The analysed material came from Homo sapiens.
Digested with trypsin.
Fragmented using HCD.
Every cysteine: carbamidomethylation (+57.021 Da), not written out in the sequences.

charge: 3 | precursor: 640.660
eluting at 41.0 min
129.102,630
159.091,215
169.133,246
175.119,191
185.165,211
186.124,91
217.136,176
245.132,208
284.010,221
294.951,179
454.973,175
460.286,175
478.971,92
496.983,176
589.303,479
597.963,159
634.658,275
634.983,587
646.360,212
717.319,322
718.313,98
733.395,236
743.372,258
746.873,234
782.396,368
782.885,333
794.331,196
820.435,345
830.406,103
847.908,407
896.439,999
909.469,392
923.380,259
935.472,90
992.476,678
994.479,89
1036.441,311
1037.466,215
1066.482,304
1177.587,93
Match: KPMASLDGKGDSSWTLAR
Chance of being right: 99%
Formula: C82H134N24O27S; Share of listed intensity explained: 55%; From protein: Leucine-rich repeats and immunoglobulin-like domains protein 1 (LRIG1, Q96JA1); Protein positions: 1010-1027; Species: Homo sapiens
Annotated peaks:
ion	m/z
imm(W)	159.091
y1+	175.119
internal GK	186.124
y4+	460.286
y11++	589.303
y17+++	597.963
prec-H2O+++	634.658
prec-NH3+++	634.983
y5+	646.360
y6+	733.395
b7+	743.372
y14++	746.873
y15++	782.396
y7+	820.435
y16++	847.908
y17++	896.439
y8+	935.472
y9+	992.476
y11+	1177.587